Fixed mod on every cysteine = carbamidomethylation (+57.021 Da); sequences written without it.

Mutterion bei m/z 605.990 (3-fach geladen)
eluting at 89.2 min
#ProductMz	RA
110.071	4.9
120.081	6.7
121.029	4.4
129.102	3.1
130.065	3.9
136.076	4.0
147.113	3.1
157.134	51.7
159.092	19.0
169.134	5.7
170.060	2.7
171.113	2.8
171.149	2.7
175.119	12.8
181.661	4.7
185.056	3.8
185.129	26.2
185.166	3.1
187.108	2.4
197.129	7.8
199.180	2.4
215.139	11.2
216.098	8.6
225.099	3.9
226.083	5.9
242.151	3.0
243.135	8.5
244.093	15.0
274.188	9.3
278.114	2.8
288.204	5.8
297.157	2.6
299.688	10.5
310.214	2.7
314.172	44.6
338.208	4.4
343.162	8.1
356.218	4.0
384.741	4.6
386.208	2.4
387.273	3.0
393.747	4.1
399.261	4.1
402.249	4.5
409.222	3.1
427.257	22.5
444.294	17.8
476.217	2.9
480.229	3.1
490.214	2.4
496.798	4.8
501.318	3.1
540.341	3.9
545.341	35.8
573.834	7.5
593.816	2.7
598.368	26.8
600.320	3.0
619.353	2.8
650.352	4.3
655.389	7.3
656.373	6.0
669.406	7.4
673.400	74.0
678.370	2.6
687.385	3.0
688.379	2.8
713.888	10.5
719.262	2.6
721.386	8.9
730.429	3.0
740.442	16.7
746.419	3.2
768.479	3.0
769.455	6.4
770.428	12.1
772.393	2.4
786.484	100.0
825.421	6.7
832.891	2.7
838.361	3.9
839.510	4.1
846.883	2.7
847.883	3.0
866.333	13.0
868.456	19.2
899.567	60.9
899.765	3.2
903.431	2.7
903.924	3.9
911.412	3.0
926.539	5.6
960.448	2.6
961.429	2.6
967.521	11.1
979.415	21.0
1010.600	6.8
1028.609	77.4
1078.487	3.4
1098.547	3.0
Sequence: HGLTPIVCIGEHLDVR (good, 90%)
Molecular formula: C79H130N24O23S; Monoisotopic mass: 1814.9461 Da; Bond coverage: 6 of 15; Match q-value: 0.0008; Source protein: Triosephosphate isomerase (tpiA, P9WG43); Species: Mycobacterium tuberculosis; Observed mass: 1814.948 Da
Matched peaks:
imm. H: 110.071
y1: 175.119
y4-NH3^2: 243.135
y2: 274.188
b4: 409.222
precursor-NH3^3: 600.320
b6: 619.353
y7: 825.421
y9: 1098.547
Probably co-isolated: AIEILQTGVIR, 2+, precursor 606.87. Ions: b2 185.129, y2 288.204, b3 314.172, y3 387.273, b4 427.257, y4 444.294, b5 540.341, y5 545.341, y6 673.400, y7 786.484, y8 899.567, y9 1028.609

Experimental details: The sample analysed here came from Mycobacterium tuberculosis H37Rv. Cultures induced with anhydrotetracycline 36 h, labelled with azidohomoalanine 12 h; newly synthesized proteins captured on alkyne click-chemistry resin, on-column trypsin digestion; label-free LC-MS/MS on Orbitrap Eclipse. The enzyme used for digestion was trypsin. These spectra were measured on Orbitrap Eclipse.